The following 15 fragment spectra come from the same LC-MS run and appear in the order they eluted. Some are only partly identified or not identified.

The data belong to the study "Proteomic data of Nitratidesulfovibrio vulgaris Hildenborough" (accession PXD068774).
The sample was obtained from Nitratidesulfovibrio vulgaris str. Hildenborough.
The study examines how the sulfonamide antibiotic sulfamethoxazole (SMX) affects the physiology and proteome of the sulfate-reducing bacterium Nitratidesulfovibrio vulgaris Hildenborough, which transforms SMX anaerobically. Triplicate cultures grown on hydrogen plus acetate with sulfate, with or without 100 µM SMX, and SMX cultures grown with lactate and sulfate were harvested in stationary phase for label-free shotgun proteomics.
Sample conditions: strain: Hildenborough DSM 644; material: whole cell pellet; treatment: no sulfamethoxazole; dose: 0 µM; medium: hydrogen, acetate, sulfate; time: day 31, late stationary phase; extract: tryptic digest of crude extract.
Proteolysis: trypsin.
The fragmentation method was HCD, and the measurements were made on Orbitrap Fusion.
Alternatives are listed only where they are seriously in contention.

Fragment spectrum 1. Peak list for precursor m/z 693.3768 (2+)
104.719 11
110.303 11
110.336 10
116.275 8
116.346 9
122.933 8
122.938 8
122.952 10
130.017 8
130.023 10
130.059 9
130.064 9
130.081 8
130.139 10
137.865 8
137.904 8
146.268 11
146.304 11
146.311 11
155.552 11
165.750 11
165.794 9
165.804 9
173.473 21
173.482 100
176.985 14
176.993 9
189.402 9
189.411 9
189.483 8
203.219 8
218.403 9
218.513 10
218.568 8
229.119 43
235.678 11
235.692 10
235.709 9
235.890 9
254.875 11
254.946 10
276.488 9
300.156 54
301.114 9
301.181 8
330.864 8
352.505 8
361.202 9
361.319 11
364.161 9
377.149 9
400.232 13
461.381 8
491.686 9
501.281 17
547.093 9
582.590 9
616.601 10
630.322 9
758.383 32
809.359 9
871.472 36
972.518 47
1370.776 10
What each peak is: 400.232 is y3 | 501.281 is y4 | 630.322 is y5 | 758.383 is y6 | 871.472 is y7 | 972.518 is y8 | 229.119 is b2 | 300.156 is b3
Best match: VEALTLQETPQR via the M+1 peak (very strong)
Calculated mass: 1383.7358 Da
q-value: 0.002
Taxon: Nitratidesulfovibrio vulgaris
Order not shown by the fragments: V1-E2, P10-R12

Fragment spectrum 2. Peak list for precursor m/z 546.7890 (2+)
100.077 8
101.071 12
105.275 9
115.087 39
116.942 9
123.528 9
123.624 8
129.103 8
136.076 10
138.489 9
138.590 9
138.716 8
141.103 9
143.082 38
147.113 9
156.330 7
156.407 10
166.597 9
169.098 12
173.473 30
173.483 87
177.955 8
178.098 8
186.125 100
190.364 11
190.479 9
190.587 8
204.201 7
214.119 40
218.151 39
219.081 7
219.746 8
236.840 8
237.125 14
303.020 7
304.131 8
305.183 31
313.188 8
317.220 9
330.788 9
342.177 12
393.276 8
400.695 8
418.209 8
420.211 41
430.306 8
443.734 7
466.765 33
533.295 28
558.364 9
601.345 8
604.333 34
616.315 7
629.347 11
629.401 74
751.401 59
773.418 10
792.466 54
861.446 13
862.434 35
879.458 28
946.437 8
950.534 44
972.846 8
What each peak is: 147.113 is y1 | 218.151 is y2 | 305.183 is y3 | 420.211 is y4 | 533.295 is y5 | 604.333 is y6 | 751.401 is y7 | 879.458 is y8 | 214.119 is b2 | 342.177 is b3 | 129.103 is y1-H2O | 861.446 is y8-H2O | 862.434 is y8-NH3 | 186.125 is a2 | 101.071 is imm(Q)
Best match: NVQFALN[Deamidated]SAK (very strong)
Calculated mass: 1091.5611 Da
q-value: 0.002
Taxon: Nitratidesulfovibrio vulgaris
Order not shown by the fragments: N1-V2

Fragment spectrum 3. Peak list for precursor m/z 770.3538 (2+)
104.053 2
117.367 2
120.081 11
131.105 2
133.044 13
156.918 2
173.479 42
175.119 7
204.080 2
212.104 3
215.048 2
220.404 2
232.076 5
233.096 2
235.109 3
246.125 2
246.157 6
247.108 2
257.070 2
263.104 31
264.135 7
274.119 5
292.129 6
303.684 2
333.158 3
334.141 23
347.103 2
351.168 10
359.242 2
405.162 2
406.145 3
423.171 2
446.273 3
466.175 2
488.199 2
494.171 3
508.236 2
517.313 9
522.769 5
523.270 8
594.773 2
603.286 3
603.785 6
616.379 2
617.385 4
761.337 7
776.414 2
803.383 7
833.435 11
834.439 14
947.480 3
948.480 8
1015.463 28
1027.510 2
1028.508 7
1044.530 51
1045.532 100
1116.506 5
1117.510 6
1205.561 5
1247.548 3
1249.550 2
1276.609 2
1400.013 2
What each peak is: 175.119 is y1 | 246.157 is y2 | 359.242 is y3 | 446.273 is y4 | 517.313 is y5 | 616.379 is y6 | 776.414 is y7 | 833.435 is y8 | 947.480 is y9 | 1044.530 is y10 | 522.769 is y10++ | 263.104 is b2 | 334.141 is b3 | 494.171 is b4 | 1027.510 is y10-NH3 | 235.109 is a2 | 466.175 is a4 | 347.103 is internal DAC[Carbamidomethyl] | 120.081 is imm(F) | 133.044 is imm(C(cam)) | 523.270 is y10++ 13C | 617.385 is y6 13C | 834.439 is y8 13C | 948.480 is y9 13C | 1028.508 is y10-NH3 13C | 1045.532 is y10 13C
Best match: FDAC[Carbamidomethyl]PNGC[Carbamidomethyl]VASIAR via the M+2 peak (very strong)
Calculated mass: 1536.6813 Da
Taxon: Nitratidesulfovibrio vulgaris
Order not shown by the fragments: F1-D2

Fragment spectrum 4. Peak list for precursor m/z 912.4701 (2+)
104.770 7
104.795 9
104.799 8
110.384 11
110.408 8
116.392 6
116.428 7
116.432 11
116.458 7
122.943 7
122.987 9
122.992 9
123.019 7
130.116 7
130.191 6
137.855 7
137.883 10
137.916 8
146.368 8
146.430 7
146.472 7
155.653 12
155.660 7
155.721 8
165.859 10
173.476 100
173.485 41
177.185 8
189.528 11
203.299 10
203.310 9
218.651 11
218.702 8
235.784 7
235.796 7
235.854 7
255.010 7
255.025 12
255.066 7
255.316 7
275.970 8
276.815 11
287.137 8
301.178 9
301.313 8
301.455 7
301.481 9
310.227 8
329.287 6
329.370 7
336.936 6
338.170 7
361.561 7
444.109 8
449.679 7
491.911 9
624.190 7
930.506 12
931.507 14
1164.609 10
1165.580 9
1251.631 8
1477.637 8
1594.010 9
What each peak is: 930.506 is y10 | 1164.609 is y12 | 1251.631 is y13 | 287.137 is b3 | 931.507 is y10 13C
Best match: TQGLATSFSPGVTGTVSGR via the M+1 peak (weak)

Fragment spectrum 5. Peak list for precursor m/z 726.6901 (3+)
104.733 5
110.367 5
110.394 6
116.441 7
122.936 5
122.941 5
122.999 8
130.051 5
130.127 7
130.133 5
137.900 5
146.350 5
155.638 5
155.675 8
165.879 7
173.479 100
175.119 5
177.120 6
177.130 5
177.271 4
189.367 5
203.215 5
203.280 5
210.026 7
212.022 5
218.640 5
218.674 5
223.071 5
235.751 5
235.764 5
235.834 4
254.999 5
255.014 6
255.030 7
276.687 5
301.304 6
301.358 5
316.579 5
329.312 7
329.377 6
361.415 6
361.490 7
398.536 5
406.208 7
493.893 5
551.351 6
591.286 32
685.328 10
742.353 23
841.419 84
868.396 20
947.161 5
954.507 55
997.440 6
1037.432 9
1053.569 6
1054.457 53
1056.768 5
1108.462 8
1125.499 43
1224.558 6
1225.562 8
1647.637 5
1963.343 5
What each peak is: 175.119 is y1 | 406.208 is y4 | 591.286 is y6 | 868.396 is y8 | 997.440 is y9 | 1054.457 is y10 | 1125.499 is y11 | 1224.558 is y12 | 685.328 is b7 | 742.353 is b8 | 841.419 is b9 | 954.507 is b10 | 1053.569 is b11 | 1037.432 is y10-NH3 | 1108.462 is y11-NH3 | 1225.562 is y12 13C
Best match: RAEAAAN[Deamidated]GVIVAGENYGQGSSR (strong)
Calculated mass: 2177.0461 Da
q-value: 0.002
Taxon: Nitratidesulfovibrio vulgaris
Order not shown by the fragments: R1-N7, N15-Y16, G17-Q18, G19-S21

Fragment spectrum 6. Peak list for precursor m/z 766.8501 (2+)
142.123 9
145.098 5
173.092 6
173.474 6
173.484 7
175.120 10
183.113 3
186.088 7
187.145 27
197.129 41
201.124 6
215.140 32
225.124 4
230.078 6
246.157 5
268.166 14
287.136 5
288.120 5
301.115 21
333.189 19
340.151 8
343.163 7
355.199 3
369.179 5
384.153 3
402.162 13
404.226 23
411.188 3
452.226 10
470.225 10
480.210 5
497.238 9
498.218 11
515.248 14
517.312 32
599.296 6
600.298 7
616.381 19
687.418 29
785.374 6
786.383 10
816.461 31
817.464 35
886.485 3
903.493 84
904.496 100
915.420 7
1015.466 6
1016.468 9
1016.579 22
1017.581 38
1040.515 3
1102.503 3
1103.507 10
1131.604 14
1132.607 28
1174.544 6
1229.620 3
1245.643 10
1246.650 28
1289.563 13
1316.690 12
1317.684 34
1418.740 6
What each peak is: 175.120 is y1 | 452.226 is y4 | 599.296 is y5 | 785.374 is y6 | 1015.466 is y8 | 1102.503 is y9 | 225.124 is b2-H2O | 340.151 is b3-H2O | 411.188 is b4-H2O | 498.218 is b5-H2O | 215.140 is a2 | 600.298 is y5 13C | 786.383 is y6 13C | 1016.468 is y8 13C | 1103.507 is y9 13C
Best match: ELDASTEWFGYGR via the M+2 peak (strong)
Calculated mass: 1529.6787 Da
Taxon: Nitratidesulfovibrio vulgaris
Order not shown by the fragments: E1-A4, T6-E7, G10-G12

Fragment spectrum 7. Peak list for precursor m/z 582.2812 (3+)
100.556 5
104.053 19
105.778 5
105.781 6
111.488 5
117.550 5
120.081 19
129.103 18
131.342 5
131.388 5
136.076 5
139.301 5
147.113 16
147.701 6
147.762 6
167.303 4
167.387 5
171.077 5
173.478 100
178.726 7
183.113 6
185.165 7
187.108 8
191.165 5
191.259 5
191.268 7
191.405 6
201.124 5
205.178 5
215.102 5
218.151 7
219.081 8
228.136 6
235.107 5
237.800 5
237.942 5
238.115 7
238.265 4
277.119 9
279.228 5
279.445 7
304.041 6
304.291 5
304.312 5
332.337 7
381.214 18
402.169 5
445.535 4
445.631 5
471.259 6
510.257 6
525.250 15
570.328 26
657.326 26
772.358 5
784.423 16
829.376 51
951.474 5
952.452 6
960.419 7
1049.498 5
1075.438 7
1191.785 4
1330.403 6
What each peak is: 147.113 is y1 | 218.151 is y2 | 381.214 is y3 | 510.257 is y4 | 657.326 is y5 | 772.358 is y6 | 829.376 is y7 | 960.419 is y8 | 1075.438 is y9 | 228.136 is b2 | 471.259 is b4 | 570.328 is b5 | 784.423 is b7 | 129.103 is y1-H2O | 201.124 is y2-NH3 | 104.053 is imm(M) | 120.081 is imm(F) | 136.076 is imm(Y)
Best match: LNKDVVDMGDFEYAK via the M+1 peak (very strong)
Calculated mass: 1742.8185 Da
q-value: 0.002
Taxon: Nitratidesulfovibrio vulgaris
Order not shown by the fragments: L1-N2, K3-D4

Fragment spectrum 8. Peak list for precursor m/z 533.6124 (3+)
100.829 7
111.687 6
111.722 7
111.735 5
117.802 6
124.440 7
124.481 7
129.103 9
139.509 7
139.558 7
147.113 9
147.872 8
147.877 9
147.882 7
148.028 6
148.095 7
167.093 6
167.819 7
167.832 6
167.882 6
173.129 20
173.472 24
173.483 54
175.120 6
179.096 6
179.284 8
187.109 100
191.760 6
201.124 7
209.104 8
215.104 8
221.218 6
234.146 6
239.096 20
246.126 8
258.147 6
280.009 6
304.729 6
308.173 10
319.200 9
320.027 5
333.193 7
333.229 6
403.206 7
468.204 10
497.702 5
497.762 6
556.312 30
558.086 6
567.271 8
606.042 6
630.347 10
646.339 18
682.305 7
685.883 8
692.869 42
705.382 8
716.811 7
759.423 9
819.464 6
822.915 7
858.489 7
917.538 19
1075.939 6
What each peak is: 147.113 is y1 | 319.200 is y3 | 705.382 is y7 | 917.538 is y9 | 556.312 is y10++ | 692.869 is y12++ | 215.104 is b2 | 682.305 is b5 | 129.103 is y1-H2O | 201.124 is y2-NH3 | 209.104 is y4-NH3++ | 187.109 is a2 | 468.204 is internal C[Carbamidomethyl]IH[Carbamidomethyl] | 567.271 is internal VC[Carbamidomethyl]IH[Carbamidomethyl]
Best match: DVC[Carbamidomethyl]IH[Carbamidomethyl]VISLADTAK (weak)

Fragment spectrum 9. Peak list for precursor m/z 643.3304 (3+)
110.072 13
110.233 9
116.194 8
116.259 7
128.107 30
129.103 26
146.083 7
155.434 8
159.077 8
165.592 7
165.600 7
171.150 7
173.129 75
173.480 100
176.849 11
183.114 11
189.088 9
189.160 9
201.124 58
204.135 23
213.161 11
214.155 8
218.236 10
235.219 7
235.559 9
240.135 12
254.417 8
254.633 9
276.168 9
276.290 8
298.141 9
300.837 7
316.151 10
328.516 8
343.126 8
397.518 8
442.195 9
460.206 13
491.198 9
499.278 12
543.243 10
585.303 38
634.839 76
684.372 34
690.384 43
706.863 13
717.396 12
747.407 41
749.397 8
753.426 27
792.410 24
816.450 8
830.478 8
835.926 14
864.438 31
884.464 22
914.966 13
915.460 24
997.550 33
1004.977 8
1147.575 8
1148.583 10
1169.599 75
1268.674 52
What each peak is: 204.135 is y2 | 690.384 is y6 | 884.464 is y7 | 997.550 is y8 | 499.278 is y8++ | 1169.599 is y10 | 585.303 is y10++ | 1268.674 is y11 | 634.839 is y11++ | 684.372 is y12++ | 792.410 is y14++ | 835.926 is y15++ | 864.438 is y16++ | 914.966 is y17++ | 201.124 is b2 | 129.103 is y1-H2O | 183.114 is b2-H2O | 240.135 is b3-H2O | 543.243 is b6-H2O | 173.129 is a2 | 159.077 is internal TG | 298.141 is internal SEV-H2O | 316.151 is internal SEV | 110.072 is imm(H) | 915.460 is y17++ 13C
Best match: VTGSSEVVGDIH[Carbamidomethyl]PEFLGK (weak) or VTGSSEVVGDIHPE[Carbamidomethyl]FLGK (very weak)
The peaks do not settle the modification site.

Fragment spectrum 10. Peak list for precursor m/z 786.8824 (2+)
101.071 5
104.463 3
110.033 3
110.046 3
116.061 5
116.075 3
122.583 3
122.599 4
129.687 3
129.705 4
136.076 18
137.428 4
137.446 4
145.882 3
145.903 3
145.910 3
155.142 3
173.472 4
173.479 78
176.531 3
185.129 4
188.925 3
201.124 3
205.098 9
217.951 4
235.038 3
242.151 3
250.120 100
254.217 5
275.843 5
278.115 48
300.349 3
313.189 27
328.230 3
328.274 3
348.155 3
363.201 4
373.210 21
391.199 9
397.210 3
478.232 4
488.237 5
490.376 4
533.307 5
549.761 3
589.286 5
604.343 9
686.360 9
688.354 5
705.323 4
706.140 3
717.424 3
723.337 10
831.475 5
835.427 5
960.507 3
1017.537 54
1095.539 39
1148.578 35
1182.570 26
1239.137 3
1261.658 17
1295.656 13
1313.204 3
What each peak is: 373.210 is y3 | 488.237 is y4 | 589.286 is y5 | 688.354 is y6 | 835.427 is y7 | 1095.539 is y9 | 1182.570 is y10 | 1295.656 is y11 | 278.115 is b2 | 391.199 is b3 | 478.232 is b4 | 250.120 is a2 | 363.201 is a3 | 201.124 is internal LS | 348.155 is internal SPY | 723.337 is internal PYFVTD | 136.076 is imm(Y)
Best match: [Carbamidomethyl]-GYLSPYFVTDPEK (moderate)

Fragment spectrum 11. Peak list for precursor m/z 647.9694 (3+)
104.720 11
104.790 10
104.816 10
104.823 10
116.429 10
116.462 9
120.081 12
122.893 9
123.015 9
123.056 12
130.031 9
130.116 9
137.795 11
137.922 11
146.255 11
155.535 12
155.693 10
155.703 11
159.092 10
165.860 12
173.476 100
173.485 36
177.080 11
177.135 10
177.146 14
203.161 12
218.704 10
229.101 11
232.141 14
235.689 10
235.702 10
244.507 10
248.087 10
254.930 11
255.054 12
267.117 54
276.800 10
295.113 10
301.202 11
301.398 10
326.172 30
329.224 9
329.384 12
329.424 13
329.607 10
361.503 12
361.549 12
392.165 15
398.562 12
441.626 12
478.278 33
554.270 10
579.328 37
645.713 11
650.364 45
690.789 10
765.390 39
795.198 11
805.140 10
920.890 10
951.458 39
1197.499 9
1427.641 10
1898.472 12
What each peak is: 232.141 is y2 | 478.278 is y4 | 579.328 is y5 | 650.364 is y6 | 765.390 is y7 | 951.458 is y9 | 295.113 is b2 | 392.165 is b3 | 267.117 is a2 | 326.172 is internal PID | 554.270 is internal PMPID | 120.081 is imm(F)
Best match: MYPMPIDAAGEDATFVGR via the M+1 peak (strong)
Calculated mass: 1939.8808 Da
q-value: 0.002
Taxon: Nitratidesulfovibrio vulgaris
Order not shown by the fragments: M1-Y2, M4-A9, G10-E11, F15-V16, G17-R18

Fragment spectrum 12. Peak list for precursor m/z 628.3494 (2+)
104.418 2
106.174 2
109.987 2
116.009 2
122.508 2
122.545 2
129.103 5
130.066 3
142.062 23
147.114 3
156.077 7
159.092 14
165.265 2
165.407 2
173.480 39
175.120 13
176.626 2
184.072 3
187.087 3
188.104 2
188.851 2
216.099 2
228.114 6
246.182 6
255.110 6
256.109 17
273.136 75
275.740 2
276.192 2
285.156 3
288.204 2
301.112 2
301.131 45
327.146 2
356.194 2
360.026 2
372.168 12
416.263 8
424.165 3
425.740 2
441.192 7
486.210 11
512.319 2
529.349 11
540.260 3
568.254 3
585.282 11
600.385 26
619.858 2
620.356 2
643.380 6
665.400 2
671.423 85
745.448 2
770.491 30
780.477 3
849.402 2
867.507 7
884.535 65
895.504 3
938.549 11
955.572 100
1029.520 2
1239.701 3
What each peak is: 175.120 is y1 | 288.204 is y2 | 416.263 is y3 | 529.349 is y4 | 600.385 is y5 | 671.423 is y6 | 770.491 is y7 | 884.535 is y8 | 955.572 is y9 | 301.131 is b2 | 372.168 is b3 | 486.210 is b4 | 585.282 is b5 | 512.319 is y4-NH3 | 867.507 is y8-NH3 | 938.549 is y9-NH3 | 568.254 is b5-NH3 | 273.136 is a2 | 285.156 is internal ANV | 356.194 is internal ANVA | 159.092 is imm(W)
Best match: [Carbamidomethyl]-GWANVAALQLR (moderate)

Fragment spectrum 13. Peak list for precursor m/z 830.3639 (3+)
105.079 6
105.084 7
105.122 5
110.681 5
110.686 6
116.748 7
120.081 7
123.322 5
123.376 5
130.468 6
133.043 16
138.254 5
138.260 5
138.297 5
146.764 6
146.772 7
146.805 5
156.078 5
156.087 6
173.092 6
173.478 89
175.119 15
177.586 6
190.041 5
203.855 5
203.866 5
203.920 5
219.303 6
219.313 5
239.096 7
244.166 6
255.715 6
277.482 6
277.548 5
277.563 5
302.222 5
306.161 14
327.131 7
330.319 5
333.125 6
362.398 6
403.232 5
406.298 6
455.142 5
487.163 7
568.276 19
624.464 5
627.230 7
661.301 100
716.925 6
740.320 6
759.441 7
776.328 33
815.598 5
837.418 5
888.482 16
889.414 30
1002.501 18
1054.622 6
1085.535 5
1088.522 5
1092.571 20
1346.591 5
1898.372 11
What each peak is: 175.119 is y1 | 306.161 is y2 | 661.301 is y5 | 776.328 is y6 | 889.414 is y7 | 1002.501 is y8 | 173.092 is b2 | 333.125 is b3 | 627.230 is b5 | 740.320 is b6 | 1085.535 is y9-CH4SO | 327.131 is internal PND | 455.142 is internal C[Carbamidomethyl]MY | 487.163 is internal C[Carbamidomethyl]PND | 133.043 is imm(C(cam))
Best match: TAC[Carbamidomethyl]MYIC[Carbamidomethyl]PNDLM[Oxidation]ILDPEEMR via the M+1 peak (very strong)
Calculated mass: 2487.0612 Da
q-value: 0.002
Taxon: Nitratidesulfovibrio vulgaris
Order not shown by the fragments: T1-A2, M4-Y5, C7-M12, P16-E18

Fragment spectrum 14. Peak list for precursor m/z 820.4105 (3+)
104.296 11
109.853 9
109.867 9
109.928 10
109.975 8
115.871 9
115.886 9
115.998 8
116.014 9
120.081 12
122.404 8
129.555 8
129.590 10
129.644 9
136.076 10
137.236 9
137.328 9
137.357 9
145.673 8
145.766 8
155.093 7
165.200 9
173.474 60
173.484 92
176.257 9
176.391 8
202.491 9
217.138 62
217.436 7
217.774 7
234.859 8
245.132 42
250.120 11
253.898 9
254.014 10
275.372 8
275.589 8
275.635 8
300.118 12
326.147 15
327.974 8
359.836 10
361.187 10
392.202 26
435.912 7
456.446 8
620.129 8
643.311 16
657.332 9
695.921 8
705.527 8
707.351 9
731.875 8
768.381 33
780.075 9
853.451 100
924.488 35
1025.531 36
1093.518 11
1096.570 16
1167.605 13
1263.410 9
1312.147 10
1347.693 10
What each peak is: 643.311 is y5 | 853.451 is y7 | 924.488 is y8 | 1025.531 is y9 | 1096.570 is y10 | 1167.605 is y11 | 245.132 is b2 | 392.202 is b3 | 768.381 is b6 | 1093.518 is b9 | 1347.693 is y13-H2O | 731.875 is y14-NH3++ | 217.138 is a2 | 326.147 is internal PNN | 361.187 is internal FVN | 120.081 is imm(F) | 136.076 is imm(Y)
Best match: MIFVNYPNNPTAATAPLGFYEK via the M+1 peak (strong)
Calculated mass: 2457.2039 Da
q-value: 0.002
Taxon: Nitratidesulfovibrio vulgaris
Order not shown by the fragments: M1-I2, V4-Y6, P7-N9, P10-T11, P16-L17, G18-K22

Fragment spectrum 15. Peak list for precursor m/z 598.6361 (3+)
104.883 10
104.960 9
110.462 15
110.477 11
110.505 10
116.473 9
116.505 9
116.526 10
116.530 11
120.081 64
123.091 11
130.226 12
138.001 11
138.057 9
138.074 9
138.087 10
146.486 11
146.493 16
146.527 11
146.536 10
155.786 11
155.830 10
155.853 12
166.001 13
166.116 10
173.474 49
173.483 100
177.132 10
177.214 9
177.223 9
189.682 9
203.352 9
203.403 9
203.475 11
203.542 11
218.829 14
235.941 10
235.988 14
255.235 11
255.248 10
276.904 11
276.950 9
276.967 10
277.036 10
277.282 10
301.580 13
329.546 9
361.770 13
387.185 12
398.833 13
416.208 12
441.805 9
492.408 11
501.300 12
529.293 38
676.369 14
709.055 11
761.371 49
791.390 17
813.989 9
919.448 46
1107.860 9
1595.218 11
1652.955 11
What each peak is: 761.371 is y6 | 416.208 is b3 | 529.293 is b4 | 676.369 is b5 | 791.390 is b6 | 919.448 is b7 | 387.185 is y3-NH3 | 501.300 is a4 | 120.081 is imm(F)
Best match: RMQLFDQLEEVQEK via the M+1 peak (strong)
Calculated mass: 1791.8825 Da
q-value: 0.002
Taxon: Nitratidesulfovibrio vulgaris
Order not shown by the fragments: R1-Q3, E9-K14